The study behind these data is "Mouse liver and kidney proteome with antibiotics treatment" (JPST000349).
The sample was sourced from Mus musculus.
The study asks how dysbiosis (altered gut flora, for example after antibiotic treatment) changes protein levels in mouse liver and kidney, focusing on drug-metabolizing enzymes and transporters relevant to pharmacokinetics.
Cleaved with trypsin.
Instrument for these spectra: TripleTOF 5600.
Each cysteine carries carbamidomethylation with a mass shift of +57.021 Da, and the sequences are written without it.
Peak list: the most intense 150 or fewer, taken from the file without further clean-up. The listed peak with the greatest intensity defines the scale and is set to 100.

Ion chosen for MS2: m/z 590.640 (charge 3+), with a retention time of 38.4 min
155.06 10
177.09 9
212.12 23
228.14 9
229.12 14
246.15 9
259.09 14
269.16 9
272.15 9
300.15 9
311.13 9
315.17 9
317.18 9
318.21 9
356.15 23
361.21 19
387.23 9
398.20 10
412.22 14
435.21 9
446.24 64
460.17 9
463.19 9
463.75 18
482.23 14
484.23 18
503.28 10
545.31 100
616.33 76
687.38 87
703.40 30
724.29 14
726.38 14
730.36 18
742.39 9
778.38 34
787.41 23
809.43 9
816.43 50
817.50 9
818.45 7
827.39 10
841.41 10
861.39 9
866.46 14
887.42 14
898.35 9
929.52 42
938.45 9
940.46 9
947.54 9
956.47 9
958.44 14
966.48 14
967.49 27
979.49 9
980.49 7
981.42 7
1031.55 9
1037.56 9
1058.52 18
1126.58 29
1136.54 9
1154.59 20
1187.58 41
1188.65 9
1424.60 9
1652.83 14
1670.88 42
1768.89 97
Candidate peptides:
* VPNSGKEEIEAAVEAAR 99%
Modifications: none | Monoisotopic mass: 1768.8955 Da | Explained intensity: 39% | Cleavages seen: 10 of 16 | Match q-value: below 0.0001 | Taxon: Mus musculus | Measured neutral mass: 1768.898 Da | Residues the ladder does not order: V1-P2, N3-S4, G5-K6, E14-A15, A16-R17
Interpreted peaks: y5 545.31 | y7 687.38 | y4 446.24 | y8 816.43 | y9 929.52 | y11 1187.58 | y15-H2O^2 778.38 | a11 1126.58 | y15^2 787.41 | b11 1154.59 | y16-H2O 1652.83 | b4 398.20 | b8 841.41 | y2 246.15 | b11-H2O 1136.54